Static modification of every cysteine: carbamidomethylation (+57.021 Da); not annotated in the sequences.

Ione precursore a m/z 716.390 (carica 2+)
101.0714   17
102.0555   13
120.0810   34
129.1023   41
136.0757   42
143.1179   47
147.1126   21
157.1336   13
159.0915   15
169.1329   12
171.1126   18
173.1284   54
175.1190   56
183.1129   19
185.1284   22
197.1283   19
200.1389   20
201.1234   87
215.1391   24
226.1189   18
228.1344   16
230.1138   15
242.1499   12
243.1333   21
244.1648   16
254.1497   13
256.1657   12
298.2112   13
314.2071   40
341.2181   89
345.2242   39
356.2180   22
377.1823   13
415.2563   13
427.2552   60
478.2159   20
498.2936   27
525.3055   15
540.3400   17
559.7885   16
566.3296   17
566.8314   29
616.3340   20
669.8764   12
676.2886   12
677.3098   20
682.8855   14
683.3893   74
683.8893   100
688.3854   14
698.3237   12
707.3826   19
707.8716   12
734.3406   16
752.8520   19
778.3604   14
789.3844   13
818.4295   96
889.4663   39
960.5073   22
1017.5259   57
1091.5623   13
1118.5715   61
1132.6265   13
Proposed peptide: SLLTGAAPGWHPPK
Estimated probability: 99%
Modifications: none
Chemical formula: C67H102N18O17
Monoisotopic mass: 1430.7670 Da
Share of listed intensity explained: 48%
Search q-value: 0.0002
Stretches of unproven order: S1-L2, P8-H11
Peak assignments:
y7+	818.4295
y3+	341.2181
b2+	201.1234
y11+	1118.5715
y10+	1017.5259
a2+	173.1284
y1-H2O+	129.1023
b3+	314.2071
y8+	889.4663
LT internal	215.1391
y9+	960.5073
y1+	147.1126
y12++	616.3340
PGWH internal	478.2159
b2-H2O+	183.1129
p-H2O++	707.3826
LT-H2O internal	197.1283
APG internal	226.1189
y11++	559.7885
y2+	244.1648
TGA internal	230.1138
Imm-W	159.0915
b6-H2O+	525.3055
b4+	415.2563
b11+	1091.5623
p-NH3++	707.8716

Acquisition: Recorded for this sample: organism: Synechococcus; treatment: uninfected. Protease used: trypsin. Instrument used: Q Exactive. Fragmentation used: HCD.